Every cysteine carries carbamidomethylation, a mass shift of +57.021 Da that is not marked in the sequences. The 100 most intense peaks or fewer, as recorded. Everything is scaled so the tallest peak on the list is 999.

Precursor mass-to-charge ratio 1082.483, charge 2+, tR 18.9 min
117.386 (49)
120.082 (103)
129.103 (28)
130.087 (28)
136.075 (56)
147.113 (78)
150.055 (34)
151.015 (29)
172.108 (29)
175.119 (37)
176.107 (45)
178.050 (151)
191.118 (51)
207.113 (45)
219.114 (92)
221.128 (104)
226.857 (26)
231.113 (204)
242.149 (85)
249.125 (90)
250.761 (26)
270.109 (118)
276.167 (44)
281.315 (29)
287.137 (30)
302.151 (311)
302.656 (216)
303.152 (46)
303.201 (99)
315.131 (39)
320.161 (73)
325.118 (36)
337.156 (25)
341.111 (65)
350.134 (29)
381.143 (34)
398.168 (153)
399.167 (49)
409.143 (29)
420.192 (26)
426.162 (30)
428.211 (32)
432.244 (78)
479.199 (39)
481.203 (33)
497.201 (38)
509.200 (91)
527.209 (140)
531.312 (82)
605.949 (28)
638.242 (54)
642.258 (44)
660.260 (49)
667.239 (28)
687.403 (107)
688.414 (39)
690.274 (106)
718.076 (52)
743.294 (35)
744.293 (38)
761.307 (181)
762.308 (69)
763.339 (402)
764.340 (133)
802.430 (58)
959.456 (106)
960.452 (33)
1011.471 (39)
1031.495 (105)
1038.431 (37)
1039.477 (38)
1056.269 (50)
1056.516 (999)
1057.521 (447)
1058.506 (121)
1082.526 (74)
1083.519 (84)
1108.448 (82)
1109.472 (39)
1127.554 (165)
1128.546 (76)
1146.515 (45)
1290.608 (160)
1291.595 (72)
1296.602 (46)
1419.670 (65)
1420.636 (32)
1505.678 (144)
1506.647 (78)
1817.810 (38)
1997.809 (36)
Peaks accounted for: 120.082 = immonium F | 136.075 = immonium Y | 175.119 = y1 | 191.118 = a2 | 219.114 = b2 | 270.109 = PGD internal | 276.167 = y2 | 320.161 = a3 | 398.168 = PGDQ internal | 527.209 = PGDQE internal | 690.274 = PGDQEY internal | 763.339 = y6 | 764.340 = y6 isotope | 959.456 = y8 | 960.452 = y8 isotope | 1039.477 = y9-NH3 | 1056.516 = y9 | 1057.521 = y9 isotope | 1108.448 = b10 | 1127.554 = y10 | 1290.608 = y11 | 1419.670 = y12
Best candidate: FAEPGDQEYAPPVPTCETR [99%]
Modified residues: only the fixed ones | Bond coverage: 9 of 18 | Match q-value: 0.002 | Protein match: RRM domain-containing protein (LOC100845610, I1I319) | Taxon: Brachypodium distachyon | Observed mass: 2162.951 Da

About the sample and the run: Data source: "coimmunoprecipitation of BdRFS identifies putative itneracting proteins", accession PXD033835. Organism(s): Brachypodium distachyon. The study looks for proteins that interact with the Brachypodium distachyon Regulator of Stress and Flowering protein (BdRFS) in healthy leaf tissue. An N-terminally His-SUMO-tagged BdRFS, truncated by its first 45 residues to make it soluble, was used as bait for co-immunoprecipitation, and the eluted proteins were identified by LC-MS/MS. The sample: material: leaf; health: healthy; extract: co-immunoprecipitation eluate, in-gel trypsin digest. enzyme=trypsin. Instrument and fragmentation method: Q Exactive HF, HCD.